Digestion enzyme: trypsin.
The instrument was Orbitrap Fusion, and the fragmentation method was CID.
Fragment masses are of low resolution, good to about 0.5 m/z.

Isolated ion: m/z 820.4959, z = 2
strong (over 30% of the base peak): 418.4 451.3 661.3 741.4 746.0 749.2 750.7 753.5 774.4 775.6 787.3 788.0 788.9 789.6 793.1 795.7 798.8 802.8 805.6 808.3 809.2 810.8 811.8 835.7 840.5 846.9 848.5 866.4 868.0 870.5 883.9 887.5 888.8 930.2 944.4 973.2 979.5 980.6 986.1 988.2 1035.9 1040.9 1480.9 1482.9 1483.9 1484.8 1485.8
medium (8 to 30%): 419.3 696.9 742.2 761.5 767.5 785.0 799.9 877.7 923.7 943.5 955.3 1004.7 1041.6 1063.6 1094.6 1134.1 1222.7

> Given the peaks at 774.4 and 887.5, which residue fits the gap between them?
A gap of 113.1 fits leucine or isoleucine (L/I), residue mass 113.1.

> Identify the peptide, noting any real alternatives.
1) [TMTpro]-LQDILTNSK[TMTpro], 99%

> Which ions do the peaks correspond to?
y(1) +K[TMTpro] at 451.3 | y(4) +TNS at 753.5 | y(5) +L at 866.4 | y(6) +I at 979.5 | y(7) +D at 1094.6 | y(8) +Q at 1222.7 | b(1) +[TMTpro]-L at 418.4 | b(3) +QD at 661.3 | b(4) +I at 774.4 | b(5) +L at 887.5 | precursor-H2O(2+) at 811.8 | y(6) 13C at 980.6

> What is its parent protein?
GRIP1-associated protein 1 (GRIPAP1, Q4V328), residues 632 to 640.

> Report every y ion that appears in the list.
y1, y4, y5, y6, y7 and y8.

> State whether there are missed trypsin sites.
None were missed.

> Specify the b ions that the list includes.
b1, b3, b4 and b5.